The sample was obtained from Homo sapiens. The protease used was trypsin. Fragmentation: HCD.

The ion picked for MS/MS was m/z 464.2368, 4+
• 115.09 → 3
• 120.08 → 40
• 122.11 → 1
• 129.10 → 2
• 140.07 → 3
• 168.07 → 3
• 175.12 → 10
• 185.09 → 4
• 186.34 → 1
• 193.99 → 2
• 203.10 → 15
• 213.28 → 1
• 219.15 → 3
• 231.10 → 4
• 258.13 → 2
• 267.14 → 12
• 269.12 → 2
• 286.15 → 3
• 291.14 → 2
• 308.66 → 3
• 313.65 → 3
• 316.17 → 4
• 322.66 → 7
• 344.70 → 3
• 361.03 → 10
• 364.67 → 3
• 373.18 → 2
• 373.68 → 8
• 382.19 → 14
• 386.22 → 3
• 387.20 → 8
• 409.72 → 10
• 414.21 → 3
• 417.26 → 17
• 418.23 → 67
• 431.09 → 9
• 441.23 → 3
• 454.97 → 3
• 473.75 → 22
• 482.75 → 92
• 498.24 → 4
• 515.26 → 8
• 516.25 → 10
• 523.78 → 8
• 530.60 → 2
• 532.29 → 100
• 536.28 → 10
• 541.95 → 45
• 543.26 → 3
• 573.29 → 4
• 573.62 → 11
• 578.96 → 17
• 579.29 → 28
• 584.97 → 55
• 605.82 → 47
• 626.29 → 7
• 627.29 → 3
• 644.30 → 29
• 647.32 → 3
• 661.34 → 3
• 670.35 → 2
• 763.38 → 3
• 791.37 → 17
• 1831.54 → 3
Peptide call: TEREQFVEFRDKNR
Est. probability: 99%
Chemical formula: C79H124N26O26
Bonds covered: 12 of 13
Organism: Homo sapiens
Neutral mass: 1852.918 Da
Identified fragments: y1 at 175.12; y3 at 417.26; y4 at 532.29; y5++ at 344.70; y6++ at 418.23; y7++ at 482.75; y9++ at 605.82; y12+++ at 541.95; y13+++ at 584.97; b2 at 231.10; b3 at 387.20; b4 at 516.25; b5 at 644.30; b5++ at 322.66; b6 at 791.37; y4-NH3 at 515.26; y4-NH3++ at 258.13; y6-NH3++ at 409.72; y7-H2O++ at 473.75; y8-NH3++ at 523.78; y10-NH3++ at 661.34; b4-H2O at 498.24; b5-H2O at 626.29; b5-H2O++ at 313.65; a2 at 203.10; a6 at 763.38; internal ER at 286.15; internal REQ at 414.21; internal EREQ at 543.26; imm F at 120.08